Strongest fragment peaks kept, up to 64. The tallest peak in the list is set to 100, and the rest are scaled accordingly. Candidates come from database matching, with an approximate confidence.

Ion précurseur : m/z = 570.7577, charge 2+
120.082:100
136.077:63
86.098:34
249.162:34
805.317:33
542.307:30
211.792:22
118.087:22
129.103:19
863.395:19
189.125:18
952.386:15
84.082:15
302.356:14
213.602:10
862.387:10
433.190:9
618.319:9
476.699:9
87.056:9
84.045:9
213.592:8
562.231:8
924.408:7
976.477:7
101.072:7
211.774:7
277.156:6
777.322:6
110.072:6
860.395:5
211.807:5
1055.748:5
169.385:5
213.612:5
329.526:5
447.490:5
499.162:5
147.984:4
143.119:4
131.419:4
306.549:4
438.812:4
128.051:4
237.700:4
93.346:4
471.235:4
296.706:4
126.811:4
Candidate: REM[+15.9949]EENFAV (0.99)
Modified residues: oxidation on M3; Molecular formula: C47H73N13O18S; Error: +8.0 ppm; Share of listed intensity explained: 37%; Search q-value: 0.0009; Species: Homo sapiens; Observed mass: 1139.501 Da; Order not fixed by the main ion series: R1-M3, E5-N6
Peak identities:
120.082:100 <immonium F>
136.077:63 <n/a>
86.098:34 <n/a>
249.162:34 <n/a>
805.317:33 <b(6)>
542.307:30 <n/a>
211.792:22 <n/a>
118.087:22 <y(1)>
129.103:19 <n/a>
863.395:19 <n/a>
189.125:18 <y(2)>
952.386:15 <b(7)>
84.082:15 <n/a>
302.356:14 <n/a>
213.602:10 <n/a>
862.387:10 <n/a>
433.190:9 <b(3)>
618.319:9 <n/a>
476.699:9 <b(7)^2>
87.056:9 <immonium N>
84.045:9 <immonium E-H2O>
213.592:8 <n/a>
562.231:8 <b(4)>
924.408:7 <n/a>
976.477:7 <n/a>
101.072:7 <n/a>
211.774:7 <n/a>
277.156:6 <n/a>
777.322:6 <a(6)>
110.072:6 <n/a>
860.395:5 <n/a>
211.807:5 <n/a>
1055.748:5 <n/a>
169.385:5 <n/a>
213.612:5 <n/a>
329.526:5 <n/a>
447.490:5 <n/a>
499.162:5 <n/a>
147.984:4 <n/a>
143.119:4 <n/a>
131.419:4 <n/a>
306.549:4 <n/a>
438.812:4 <n/a>
128.051:4 <n/a>
237.700:4 <n/a>
93.346:4 <n/a>
471.235:4 <n/a>
296.706:4 <n/a>
126.811:4 <n/a>

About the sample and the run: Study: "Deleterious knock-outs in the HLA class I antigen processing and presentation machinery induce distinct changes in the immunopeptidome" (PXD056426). The sample was taken from Homo sapiens. The sample: strain: HAP1; material: cultured cells; extract: HLA class I immunopeptides (W6/32 immunoprecipitation). The samples were not digested with a protease. Data were collected with HCD fragmentation on Q Exactive HF.